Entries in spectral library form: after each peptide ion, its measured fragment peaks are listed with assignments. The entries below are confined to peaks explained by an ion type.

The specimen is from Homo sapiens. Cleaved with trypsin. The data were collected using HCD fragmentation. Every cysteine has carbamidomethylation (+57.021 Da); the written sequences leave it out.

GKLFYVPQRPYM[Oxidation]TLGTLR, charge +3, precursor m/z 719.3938
120.081 1227 [immonium F]; 136.075 1265 [immonium Y]; 141.102 704 [b3-H2O++]; 169.097 1147 [b2-NH3]; 175.119 1875 [y1]
186.124 10000 [b2]; 233.165 870 [internal-LF-CO]; 261.159 934 [internal-LF]; 281.197 6748 [b3-H2O]; 288.203 1375 [y2]
299.208 4053 [b3]; 389.253 715 [y3]; 424.224 1615 [internal-LFY]; 428.264 341 [b4-H2O]; 429.250 638 [b4-NH3]
446.276 4136 [b4]; 523.291 654 [internal-LFYV]; 609.339 1991 [b5]; 680.408 659 [a6]; 692.888 1759 [y12-CH4SO++]
708.408 4517 [b6]; 724.887 6079 [y12++]; 774.421 2444 [y13++]; 855.956 3445 [b14++]; 856.456 4182 [b14++ M+1]
897.491 2003 [y15-CH4SO++]; 929.487 5239 [y15++]; 954.031 1198 [y16-CH4SO++]; 986.028 4038 [y16++]; 1067.562 538 [y9]
Assignment confidence: confident, 99%

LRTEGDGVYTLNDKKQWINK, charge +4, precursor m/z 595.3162
129.102 2206 [y1-H2O]; 136.075 7261 [immonium Y]; 147.112 453 [y1]; 237.123 693 [internal-YT-CO]; 244.129 657 [y2-NH3]
247.107 669 [internal-YT-H2O]; 261.156 2891 [y2]; 265.117 679 [internal-YT]; 365.177 396 [b7++]; 374.241 609 [y3]
500.284 826 [b4]; 517.618 656 [y12+++]; 530.297 632 [y8++]; 557.301 652 [b5]; 578.800 719 [y9-NH3++]
587.324 1376 [y9++]; 635.353 730 [y10-NH3++]; 643.864 2341 [y10++]; 644.364 2412 [y10++ M+1]; 672.328 1605 [b6]
685.880 582 [y11-NH3++]; 688.385 448 [y5]; 694.388 5459 [y11++]; 701.356 654 [a7]; 729.352 10000 [b7]
766.909 672 [y12-H2O++]; 767.421 1079 [y12-NH3++]; 775.918 5986 [y12++]; 800.425 1757 [a8]; 810.415 683 [b8-H2O]
828.420 4727 [b8]; 991.498 853 [b9]
Assignment confidence: confident, 99%